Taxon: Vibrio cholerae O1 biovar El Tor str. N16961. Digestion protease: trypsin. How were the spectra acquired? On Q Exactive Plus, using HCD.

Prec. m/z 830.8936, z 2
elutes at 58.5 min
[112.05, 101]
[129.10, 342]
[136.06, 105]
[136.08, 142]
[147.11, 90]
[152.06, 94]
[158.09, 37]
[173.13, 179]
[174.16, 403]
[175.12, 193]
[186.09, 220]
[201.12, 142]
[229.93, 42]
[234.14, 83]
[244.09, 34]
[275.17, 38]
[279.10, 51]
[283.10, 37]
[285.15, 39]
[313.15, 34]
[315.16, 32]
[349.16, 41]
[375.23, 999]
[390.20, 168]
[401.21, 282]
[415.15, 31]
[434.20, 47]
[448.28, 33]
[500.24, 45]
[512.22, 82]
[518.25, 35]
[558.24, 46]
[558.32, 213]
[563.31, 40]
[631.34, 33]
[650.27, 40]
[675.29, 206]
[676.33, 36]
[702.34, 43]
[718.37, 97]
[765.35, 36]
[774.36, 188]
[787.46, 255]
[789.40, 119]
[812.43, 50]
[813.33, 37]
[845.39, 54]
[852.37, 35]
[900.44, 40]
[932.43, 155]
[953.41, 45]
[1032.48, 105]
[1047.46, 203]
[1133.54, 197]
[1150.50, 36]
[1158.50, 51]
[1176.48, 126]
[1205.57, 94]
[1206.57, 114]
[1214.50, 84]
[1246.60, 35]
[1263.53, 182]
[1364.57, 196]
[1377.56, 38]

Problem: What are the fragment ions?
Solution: 147.11 y1, 275.17 y3, 390.20 y4, 518.25 y5, 631.34 y6, 718.37 y7, 789.40 y8, 1032.48 y10, 1133.54 y11, 1246.60 y12, 186.09 b2, 415.15 b4, 129.10 y1-H2O, 201.12 y2-NH3, 900.44 y9-NH3, 283.10 b3-NH3, 158.09 a2

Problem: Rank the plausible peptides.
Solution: ANNDLTDQASLQN[Deamidated]GAK, 0.98

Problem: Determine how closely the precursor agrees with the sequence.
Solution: We calculate m/z 830.8923, so the error is +1.6 ppm.